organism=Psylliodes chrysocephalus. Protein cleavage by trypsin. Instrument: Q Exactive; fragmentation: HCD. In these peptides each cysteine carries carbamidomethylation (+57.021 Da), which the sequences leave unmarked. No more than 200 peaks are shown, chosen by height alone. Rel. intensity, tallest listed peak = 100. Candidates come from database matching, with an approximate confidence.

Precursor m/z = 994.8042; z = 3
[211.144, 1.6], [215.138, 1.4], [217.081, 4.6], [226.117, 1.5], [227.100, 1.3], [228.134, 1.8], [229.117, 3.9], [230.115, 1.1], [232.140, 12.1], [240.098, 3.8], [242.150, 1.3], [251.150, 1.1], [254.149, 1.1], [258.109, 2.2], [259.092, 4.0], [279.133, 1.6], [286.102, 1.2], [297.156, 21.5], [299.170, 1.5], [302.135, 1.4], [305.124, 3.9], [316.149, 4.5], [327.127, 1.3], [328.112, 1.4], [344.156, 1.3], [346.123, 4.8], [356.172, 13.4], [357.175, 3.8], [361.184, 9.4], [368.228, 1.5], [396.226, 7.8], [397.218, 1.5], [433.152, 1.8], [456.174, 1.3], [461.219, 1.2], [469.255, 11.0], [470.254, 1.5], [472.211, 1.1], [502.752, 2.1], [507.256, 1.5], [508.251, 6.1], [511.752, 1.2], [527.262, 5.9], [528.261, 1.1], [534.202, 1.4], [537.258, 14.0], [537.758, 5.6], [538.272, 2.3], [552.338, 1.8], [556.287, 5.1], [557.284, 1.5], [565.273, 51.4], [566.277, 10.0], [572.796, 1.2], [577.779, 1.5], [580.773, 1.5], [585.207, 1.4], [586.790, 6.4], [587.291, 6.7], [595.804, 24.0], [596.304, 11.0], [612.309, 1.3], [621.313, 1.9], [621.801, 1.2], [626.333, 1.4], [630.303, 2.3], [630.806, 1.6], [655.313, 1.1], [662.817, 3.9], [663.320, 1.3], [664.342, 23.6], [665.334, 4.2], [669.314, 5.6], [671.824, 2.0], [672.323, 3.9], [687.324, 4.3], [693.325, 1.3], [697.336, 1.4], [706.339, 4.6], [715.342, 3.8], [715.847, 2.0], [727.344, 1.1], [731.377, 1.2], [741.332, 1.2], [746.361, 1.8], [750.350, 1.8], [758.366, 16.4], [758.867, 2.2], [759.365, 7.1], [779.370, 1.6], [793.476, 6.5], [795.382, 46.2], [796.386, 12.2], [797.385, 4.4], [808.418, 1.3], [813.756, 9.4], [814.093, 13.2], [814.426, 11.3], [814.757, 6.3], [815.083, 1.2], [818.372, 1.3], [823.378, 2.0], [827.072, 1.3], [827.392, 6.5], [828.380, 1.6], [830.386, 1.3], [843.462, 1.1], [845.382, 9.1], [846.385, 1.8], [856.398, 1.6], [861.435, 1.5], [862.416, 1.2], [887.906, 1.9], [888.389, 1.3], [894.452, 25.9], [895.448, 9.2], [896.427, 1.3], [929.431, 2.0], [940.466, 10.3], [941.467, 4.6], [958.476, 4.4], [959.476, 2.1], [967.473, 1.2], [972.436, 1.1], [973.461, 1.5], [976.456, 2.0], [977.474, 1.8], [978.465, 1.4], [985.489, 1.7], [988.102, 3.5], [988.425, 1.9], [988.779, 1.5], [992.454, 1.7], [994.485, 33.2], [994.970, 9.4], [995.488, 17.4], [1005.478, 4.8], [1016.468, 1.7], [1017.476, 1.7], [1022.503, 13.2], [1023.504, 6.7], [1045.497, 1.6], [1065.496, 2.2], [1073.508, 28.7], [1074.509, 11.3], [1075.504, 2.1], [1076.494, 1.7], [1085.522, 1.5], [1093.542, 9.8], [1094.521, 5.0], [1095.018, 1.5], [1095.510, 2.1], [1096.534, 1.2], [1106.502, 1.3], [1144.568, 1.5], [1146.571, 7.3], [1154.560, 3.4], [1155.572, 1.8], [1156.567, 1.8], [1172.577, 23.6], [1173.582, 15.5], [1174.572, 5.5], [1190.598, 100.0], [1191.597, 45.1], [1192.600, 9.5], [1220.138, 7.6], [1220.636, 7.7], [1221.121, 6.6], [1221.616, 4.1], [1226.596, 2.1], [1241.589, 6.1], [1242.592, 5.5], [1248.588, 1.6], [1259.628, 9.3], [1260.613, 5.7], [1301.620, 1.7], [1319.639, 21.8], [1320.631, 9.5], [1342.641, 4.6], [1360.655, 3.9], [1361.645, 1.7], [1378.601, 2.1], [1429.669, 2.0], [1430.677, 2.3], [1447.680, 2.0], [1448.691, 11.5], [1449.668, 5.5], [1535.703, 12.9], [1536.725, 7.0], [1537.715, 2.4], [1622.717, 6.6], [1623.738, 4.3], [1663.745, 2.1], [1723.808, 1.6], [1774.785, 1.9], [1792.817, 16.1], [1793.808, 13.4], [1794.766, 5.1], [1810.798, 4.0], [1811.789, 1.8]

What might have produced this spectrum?
AFHISMASLDVSTSSEEPAQVMVGFEGR [high, 99%]

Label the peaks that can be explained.
internal SE	217.081
internal EP	227.100
internal QV	228.134
internal LD	229.117
y2	232.140
internal HI	251.150
internal EE	259.092
internal PAQ	297.156
internal AQV	299.170
internal DVS	302.135
internal SLD	316.149
internal SEE-H2O	328.112
y3-NH3	344.156
internal SEE	346.123
b3	356.172
b3 M+1	357.175
y3	361.184
internal PAQV	396.226
b4	469.255
b4 M+1	470.254
y9-H2O²⁺	502.752
y4	508.251
y9²⁺	511.752
internal PAQVM	527.262
internal PAQVM M+1	528.261
b10²⁺	537.258
b10²⁺ M+1	537.758
b5-H2O	538.272
b5	556.287
y5	565.273
y5 M+1	566.277
b11-H2O²⁺	577.779
b11²⁺	586.790
y11-NH3²⁺	587.291
y11²⁺	595.804
y11²⁺ M+1	596.304
b12-H2O²⁺	621.313
internal PAQVMV	626.333
b12²⁺	630.303
b12²⁺ M+1	630.806
y6	664.342
b6-H2O	669.314
b13-H2O²⁺	671.824
b6	687.324
b14-H2O²⁺	715.342
b14-H2O²⁺ M+1	715.847
b7	758.366
b7 M+1	759.365
y7	795.382
y7 M+1	796.386
y7 M+2	797.385
b16-H2O²⁺	823.378
b8-H2O	827.392
b8	845.382
b8 M+1	846.385
y16²⁺	862.416
b17-H2O²⁺	887.906
y8	894.452
y8 M+1	895.448
b9-H2O	940.466
b9-H2O M+1	941.467
b9	958.476
b9 M+1	959.476
y9-NH3	1005.478
y9	1022.503
y9 M+1	1023.504
b10	1073.508
b10 M+1	1074.509
b10 M+2	1075.504
b21-H2O²⁺	1085.522
y10	1093.542
b21²⁺	1094.521
b21²⁺ M+1	1095.018
b21²⁺ M+2	1095.510
b11-H2O	1154.560
b11-H2O M+1	1155.572
b11-H2O M+2	1156.567
b11	1172.577
b11 M+1	1173.582
y11	1190.598
y11 M+1	1191.597
y11 M+2	1192.600
b12-H2O	1241.589
b12-H2O M+1	1242.592
y24-H2O²⁺	1248.588
b12	1259.628
y12-H2O	1301.620
y12	1319.639
b13-H2O	1342.641
b13	1360.655
b14-H2O	1429.669
y13-H2O	1430.677
b14	1447.680
y13	1448.691
y14	1535.703
y15	1622.717
b16	1663.745
y16	1723.808
b17-H2O	1774.785
b17	1792.817
b17 M+1	1793.808
y17	1810.798
y17 M+1	1811.789